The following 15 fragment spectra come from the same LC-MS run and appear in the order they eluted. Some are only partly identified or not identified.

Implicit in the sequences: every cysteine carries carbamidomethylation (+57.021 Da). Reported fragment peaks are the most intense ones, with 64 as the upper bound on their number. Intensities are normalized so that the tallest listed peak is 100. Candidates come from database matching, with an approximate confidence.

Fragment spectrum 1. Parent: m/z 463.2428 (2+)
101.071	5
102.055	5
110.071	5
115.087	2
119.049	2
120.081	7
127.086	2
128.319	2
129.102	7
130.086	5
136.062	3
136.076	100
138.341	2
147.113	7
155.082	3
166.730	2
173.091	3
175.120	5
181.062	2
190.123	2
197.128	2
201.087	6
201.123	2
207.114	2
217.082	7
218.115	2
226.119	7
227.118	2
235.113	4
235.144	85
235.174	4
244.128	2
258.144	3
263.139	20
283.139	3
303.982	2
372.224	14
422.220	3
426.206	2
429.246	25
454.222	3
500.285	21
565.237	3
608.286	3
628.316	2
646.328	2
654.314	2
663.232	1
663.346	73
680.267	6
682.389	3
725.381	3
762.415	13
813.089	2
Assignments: 136.076 Y immonium, 235.144 a2, 663.346 y6, 429.246 y4, 500.285 y5, 263.139 b2, 372.224 y3, 762.415 y7, 129.102 y1-H2O, 147.113 y1, 226.119 int. PQ, 130.086 y1-NH3, 101.071 Q immonium, 155.082 int. GP, 283.139 int. GPQ, 258.144 y2-NH3, 426.206 b3, 127.086 int. GP-CO
Match: YVYAGPQK [very likely]
Modified residues: none | Species: Ramazzottius varieornatus | Measured neutral mass: 924.471 Da | Order taken from the database: P6-Q7

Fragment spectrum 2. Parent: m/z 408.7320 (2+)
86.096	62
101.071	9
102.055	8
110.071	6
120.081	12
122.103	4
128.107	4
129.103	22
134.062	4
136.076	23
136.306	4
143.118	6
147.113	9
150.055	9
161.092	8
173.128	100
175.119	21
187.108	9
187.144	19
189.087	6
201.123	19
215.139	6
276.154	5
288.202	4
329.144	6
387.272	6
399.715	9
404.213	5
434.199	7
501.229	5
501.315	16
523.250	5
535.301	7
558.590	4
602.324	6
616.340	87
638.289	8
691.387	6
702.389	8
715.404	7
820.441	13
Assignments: 173.128 a2, 616.340 y5, 86.096 L/I immonium, 175.119 y1, 201.123 b2, 501.315 y4, 715.404 y6, 329.144 int. VDN, 387.272 y3, 288.202 y2
Match: TVDNVLR [very likely]
Modified residues: none | Species: Ramazzottius varieornatus | Measured neutral mass: 815.449 Da | Order taken from the database: none

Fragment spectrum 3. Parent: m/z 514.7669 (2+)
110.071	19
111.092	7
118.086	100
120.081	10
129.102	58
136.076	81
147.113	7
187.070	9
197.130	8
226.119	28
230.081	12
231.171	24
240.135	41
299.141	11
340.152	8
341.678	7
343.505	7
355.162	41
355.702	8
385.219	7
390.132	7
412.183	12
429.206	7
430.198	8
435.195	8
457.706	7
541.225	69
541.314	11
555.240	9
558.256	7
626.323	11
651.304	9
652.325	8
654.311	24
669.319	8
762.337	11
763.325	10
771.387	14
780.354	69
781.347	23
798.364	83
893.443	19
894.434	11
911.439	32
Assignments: none made
Match: no confident match
Measured neutral mass: 1027.519 Da

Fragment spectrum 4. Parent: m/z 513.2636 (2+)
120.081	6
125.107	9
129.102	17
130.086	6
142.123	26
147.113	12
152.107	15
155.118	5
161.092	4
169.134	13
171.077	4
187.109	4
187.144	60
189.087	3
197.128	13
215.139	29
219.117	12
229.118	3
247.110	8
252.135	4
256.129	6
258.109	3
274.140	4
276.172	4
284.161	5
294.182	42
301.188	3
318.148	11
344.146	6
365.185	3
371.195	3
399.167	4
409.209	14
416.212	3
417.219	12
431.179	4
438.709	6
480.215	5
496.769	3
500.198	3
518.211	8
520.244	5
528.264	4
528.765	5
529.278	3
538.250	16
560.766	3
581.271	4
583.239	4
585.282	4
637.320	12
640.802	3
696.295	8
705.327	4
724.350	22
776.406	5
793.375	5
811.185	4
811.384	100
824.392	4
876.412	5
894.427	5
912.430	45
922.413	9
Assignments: 811.384 y7, 187.144 a2, 912.430 y8, 294.182 y2, 215.139 b2, 724.350 y6, 129.102 y1-H2O, 538.250 y4, 409.209 y3, 197.128 b2-H2O, 637.320 y5, 147.113 y1, 256.129 int. SSV-H2O, 120.081 F immonium, 344.146 int. VED, 130.086 y1-NH3, 793.375 y7-H2O, 284.161 b3-H2O, 894.427 y8-H2O, 520.244 y4-H2O, 171.077 int. TS-H2O, 161.092 int. TS-CO, 276.172 y2-H2O, 274.140 int. SSV, 187.109 int. SV, 431.179 int. SVED, 189.087 int. TS, 229.118 int. VE, 371.195 b4-H2O
Match: LTSSVEDFK [near certain]
Modified residues: none | Species: Ramazzottius varieornatus | Measured neutral mass: 1024.513 Da | Order taken from the database: none

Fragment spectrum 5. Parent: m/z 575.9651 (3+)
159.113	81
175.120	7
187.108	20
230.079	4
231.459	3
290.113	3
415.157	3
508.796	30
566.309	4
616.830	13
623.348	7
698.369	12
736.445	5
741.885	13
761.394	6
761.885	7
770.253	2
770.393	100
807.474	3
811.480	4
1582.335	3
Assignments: 770.393 y14(2+), 159.113 a2, 508.796 y9(2+), 187.108 b2, 741.885 y13(2+), 616.830 y11(2+), 698.369 y12(2+), 761.885 y14-NH3(2+), 175.120 y1, 761.394 y14-H2O(2+), 811.480 y7-NH3, 566.309 y10(2+)
Match: SVGSYTDSTGLEVVRR [very likely]
Modified residues: none | Species: Ramazzottius varieornatus | Measured neutral mass: 1724.873 Da | Order taken from the database: S1-V2, S8-R15

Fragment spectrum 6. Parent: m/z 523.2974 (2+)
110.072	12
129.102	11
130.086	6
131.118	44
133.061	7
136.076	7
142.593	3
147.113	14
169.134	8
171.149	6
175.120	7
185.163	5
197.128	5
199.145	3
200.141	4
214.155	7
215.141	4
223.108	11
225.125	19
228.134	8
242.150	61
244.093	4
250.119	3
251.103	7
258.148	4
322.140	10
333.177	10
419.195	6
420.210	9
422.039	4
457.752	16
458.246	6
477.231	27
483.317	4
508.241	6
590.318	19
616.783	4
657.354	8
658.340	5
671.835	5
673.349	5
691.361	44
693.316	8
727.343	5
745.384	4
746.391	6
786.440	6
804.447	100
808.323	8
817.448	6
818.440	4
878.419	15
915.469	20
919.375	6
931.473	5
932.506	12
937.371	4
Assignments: 804.447 y8, 242.150 b2, 691.361 y7, 477.231 y5, 225.125 b2-NH3, 590.318 y6, 457.752 y9-H2O(2+), 147.113 y1, 932.506 y9, 129.102 y1-H2O, 333.177 y3, 420.210 y4, 214.155 a2, 786.440 y8-H2O, 130.086 y1-NH3, 458.246 y9-NH3(2+), 197.128 int. LT-H2O, 673.349 y7-H2O, 215.141 int. LT, 258.148 y2-H2O
Match: LQLTLGSGEK [near certain]
Modified residues: none | Species: Ramazzottius varieornatus | Measured neutral mass: 1044.580 Da | Order taken from the database: G8-E9

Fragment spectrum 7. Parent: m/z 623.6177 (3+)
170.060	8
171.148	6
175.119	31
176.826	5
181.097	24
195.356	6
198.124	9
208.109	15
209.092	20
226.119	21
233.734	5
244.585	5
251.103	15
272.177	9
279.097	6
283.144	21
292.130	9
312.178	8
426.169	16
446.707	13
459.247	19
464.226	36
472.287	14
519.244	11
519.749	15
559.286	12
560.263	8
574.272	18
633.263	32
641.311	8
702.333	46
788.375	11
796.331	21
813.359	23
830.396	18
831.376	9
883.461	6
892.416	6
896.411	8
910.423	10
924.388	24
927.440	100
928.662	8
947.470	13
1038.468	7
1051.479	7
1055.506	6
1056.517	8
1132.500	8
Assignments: 927.440 y7, 702.333 y5, 464.226 y7(2+), 633.263 b5-H2O, 175.119 y1, 924.388 b7-H2O, 813.359 y6-NH3, 796.331 b6-H2O, 226.119 b2, 209.092 b2-NH3, 459.247 y3, 830.396 y6, 574.272 y4, 426.169 int. YFD, 251.103 int. DY-CO, 208.109 b2-H2O, 910.423 y7-NH3, 198.124 a2, 292.130 int. YQ, 312.178 y2, 1056.517 y8 M+1, 1038.468 y8-NH3, 1055.506 y8, 279.097 int. DY
Match: QPYFDYQPQQDFHR [near certain]
Modified residues: none | Species: Ramazzottius varieornatus | Measured neutral mass: 1867.831 Da | Order taken from the database: Q1-P2, Y3-Y6

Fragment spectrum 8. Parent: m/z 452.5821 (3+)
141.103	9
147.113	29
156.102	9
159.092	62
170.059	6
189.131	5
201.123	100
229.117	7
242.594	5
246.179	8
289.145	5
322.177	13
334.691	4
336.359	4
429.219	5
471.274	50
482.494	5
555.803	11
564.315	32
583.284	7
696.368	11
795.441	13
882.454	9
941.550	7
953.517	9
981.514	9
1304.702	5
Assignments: 201.123 a2, 159.092 W immonium, 471.274 y8(2+), 564.315 y9(2+), 147.113 y1, 555.803 y9-NH3(2+), 696.368 int. PAREEI, 246.179 y2, 583.284 b5, 941.550 y8, 229.117 b2
Match: DIWPAREEIVK [likely]
Measured neutral mass: 1354.724 Da

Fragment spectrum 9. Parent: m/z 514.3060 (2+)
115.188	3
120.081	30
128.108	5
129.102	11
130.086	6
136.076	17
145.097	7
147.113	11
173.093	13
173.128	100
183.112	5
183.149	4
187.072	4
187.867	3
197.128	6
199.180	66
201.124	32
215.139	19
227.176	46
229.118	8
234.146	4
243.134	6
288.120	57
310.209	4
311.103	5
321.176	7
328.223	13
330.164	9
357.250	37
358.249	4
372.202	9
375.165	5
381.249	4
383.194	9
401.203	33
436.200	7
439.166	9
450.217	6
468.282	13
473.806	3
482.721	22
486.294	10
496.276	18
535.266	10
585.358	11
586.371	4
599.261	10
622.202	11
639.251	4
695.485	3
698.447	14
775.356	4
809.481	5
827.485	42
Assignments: 173.128 a2, 827.485 y7, 357.250 y3, 201.124 b2, 698.447 y6, 468.282 y4-H2O, 147.113 y1, 585.358 y5, 129.102 y1-H2O, 486.294 y4, 330.164 b3, 130.086 y1-NH3, 809.481 y7-H2O, 183.112 b2-H2O
Match: SLEIVEPLK [near certain]
Modified residues: none | Species: Ramazzottius varieornatus | Measured neutral mass: 1026.597 Da | Order taken from the database: S1-L2, P7-L8

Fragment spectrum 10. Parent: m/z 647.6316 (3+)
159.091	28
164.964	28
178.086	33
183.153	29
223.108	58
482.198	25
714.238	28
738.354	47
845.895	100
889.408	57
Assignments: 845.895 y15(2+), 223.108 a2, 889.408 y16(2+), 738.354 y5
Match: YSGTGSAFAFVDYEDRR [toss-up]
Measured neutral mass: 1939.873 Da

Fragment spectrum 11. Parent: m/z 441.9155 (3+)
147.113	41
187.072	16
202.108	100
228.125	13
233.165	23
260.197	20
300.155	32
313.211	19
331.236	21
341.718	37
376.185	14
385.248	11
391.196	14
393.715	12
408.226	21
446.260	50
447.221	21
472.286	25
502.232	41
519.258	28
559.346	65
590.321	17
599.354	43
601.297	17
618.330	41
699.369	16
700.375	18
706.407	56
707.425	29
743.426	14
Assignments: 559.346 y5, 706.407 y6, 446.260 y4, 147.113 y1, 618.330 b5, 502.232 b4-NH3, 300.155 int. IDA, 519.258 b4, 447.221 int. FIDA, 331.236 y3, 260.197 y2, 601.297 b5-NH3, 187.072 int. DA, 376.185 int. FID, 391.196 b3
Match: KFDQVFIDALK [near certain]
Modified residues: none | Species: Ramazzottius varieornatus | Measured neutral mass: 1322.725 Da | Order taken from the database: K1-D3

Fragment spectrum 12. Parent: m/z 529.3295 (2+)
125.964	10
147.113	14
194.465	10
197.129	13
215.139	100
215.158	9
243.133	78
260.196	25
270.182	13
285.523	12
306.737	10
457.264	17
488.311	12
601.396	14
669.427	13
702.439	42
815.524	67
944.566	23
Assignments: 215.139 a2, 243.133 b2, 815.524 y7, 702.439 y6, 260.196 y2, 944.566 y8, 457.264 b4, 147.113 y1, 601.396 y5, 488.311 y4
Match: LEITLEVLK [near certain]
Modified residues: none | Species: Ramazzottius varieornatus | Measured neutral mass: 1056.644 Da | Order taken from the database: E6-V7

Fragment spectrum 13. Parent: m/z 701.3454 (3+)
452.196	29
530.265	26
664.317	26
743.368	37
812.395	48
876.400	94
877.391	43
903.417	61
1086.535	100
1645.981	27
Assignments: 1086.535 y10, 876.400 y8, 903.417 b8, 743.368 b7, 530.265 b5, 664.317 y6
Match: VPFADVNCLPLPDSVSDEK [very likely]
Modified residues: only the fixed ones | Species: Ramazzottius varieornatus | Measured neutral mass: 2101.014 Da | Order taken from the database: V1-D5, V6-N7, P10-L11, P12-D13, S14-K19

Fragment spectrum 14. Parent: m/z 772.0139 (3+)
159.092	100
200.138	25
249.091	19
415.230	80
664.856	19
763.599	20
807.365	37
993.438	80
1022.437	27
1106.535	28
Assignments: 159.092 W immonium, 415.230 y4, 993.438 y8, 807.365 y7, 1106.535 y9, 1022.437 b9, 249.091 int. TM(ox)
Match: ADTM(ox)IQM(ox)AQWLWDNYPGNK [very likely]
Modified residues: oxidation on M4 and oxidation on M7 | Species: Ramazzottius varieornatus | Measured neutral mass: 2313.020 Da | Order taken from the database: A1-Q9, D13-Y15, P16-K19

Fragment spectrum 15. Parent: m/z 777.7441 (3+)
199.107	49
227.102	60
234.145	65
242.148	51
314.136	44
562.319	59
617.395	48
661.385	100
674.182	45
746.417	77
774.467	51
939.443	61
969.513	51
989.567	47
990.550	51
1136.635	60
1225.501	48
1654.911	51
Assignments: 661.385 y6, 234.145 y2, 227.102 int. PE, 1136.635 y10, 562.319 y5, 242.148 b2, 969.513 b9, 774.467 y7, 199.107 int. PE-CO, 989.567 y9, 314.136 int. ESP
Match: QLVNQGLESPEFSQLVQSISK [very likely]
Modified residues: none | Species: Ramazzottius varieornatus | Measured neutral mass: 2330.210 Da | Order taken from the database: Q1-L2, V3-S9, P10-E11, S13-Q14, Q17-I19, S20-K21

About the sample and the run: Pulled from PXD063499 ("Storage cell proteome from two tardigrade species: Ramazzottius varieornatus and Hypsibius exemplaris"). Species listed for the study: Ramazzottius varieornatus and Hypsibius exemplaris. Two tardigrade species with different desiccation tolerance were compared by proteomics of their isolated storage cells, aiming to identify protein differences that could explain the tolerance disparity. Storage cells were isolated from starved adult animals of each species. Sample conditions: material: storage cells; treatment: starved 48 h. The protease here was trypsin. Acquired on Orbitrap Exploris 480 with HCD.